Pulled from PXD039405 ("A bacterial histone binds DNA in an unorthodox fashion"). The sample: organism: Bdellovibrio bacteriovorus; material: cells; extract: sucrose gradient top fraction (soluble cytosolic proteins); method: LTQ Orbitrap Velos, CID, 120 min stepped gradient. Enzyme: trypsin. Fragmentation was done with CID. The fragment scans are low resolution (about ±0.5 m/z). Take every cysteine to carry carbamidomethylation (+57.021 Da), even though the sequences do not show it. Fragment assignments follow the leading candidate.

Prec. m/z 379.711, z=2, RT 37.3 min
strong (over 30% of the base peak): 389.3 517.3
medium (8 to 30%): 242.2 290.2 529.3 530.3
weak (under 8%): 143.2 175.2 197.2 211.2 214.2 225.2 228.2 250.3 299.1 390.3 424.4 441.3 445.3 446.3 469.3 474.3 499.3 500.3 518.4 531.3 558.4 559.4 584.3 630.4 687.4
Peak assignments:
ion	m/z
y1 +R	175.2
y2 +D	290.2
y3 +V	389.3
y4 +Q	517.3
y5 +I	630.4
y6 +G	687.4
b3 +AGI	242.2
b5 +QV	469.3
b6 +D	584.3
y4-NH3	500.3
y4-H2O++	250.3
y3 iso1	390.3
y4 iso1	518.4
Best match: AGIQVDR
Confidence: 99%
Monoisotopic mass: 757.4083 Da
Intensity explained: 81%
Source protein: Large ribosomal subunit protein bL20 (rplT, Q6MMK3)
Location: 86-92
Species: Bdellovibrio bacteriovorus
Measured neutral mass: 757.407 Da
Order not fixed by the main ion series: none